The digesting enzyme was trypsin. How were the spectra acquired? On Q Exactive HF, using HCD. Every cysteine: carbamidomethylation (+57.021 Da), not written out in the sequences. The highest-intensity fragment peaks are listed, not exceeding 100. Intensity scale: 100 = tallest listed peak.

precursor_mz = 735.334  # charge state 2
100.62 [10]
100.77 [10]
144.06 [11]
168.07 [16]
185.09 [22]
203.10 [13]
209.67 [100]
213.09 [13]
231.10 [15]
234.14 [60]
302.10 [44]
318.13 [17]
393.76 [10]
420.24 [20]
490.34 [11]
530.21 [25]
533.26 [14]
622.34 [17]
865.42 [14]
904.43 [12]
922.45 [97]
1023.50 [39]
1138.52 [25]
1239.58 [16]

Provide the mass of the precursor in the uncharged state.
Neutral mass: 1468.653 Da; formula: (m/z − 1.00728) × 2.

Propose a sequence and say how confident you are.
ETTDTGENTTSVSK
Assignment confidence: 99%
Close rivals: n/a

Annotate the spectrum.
203.10: a2; 213.09: b2-H2O; 231.10: b2; 234.14: y2; 318.13: int(TTD); 420.24: y4; 530.21: b5-H2O; 622.34: y6; 865.42: y8; 904.43: y9-H2O; 922.45: y9; 1023.50: y10; 1138.52: y11; 1239.58: y12

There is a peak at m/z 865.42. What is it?
m/z 865.42: y8, the last 8 residues (ENTTSVSK), charge 1+.

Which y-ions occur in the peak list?
y2, y4, y6, y8, y9, y10, y11 and y12.

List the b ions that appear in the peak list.
b2.

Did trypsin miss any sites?
None present.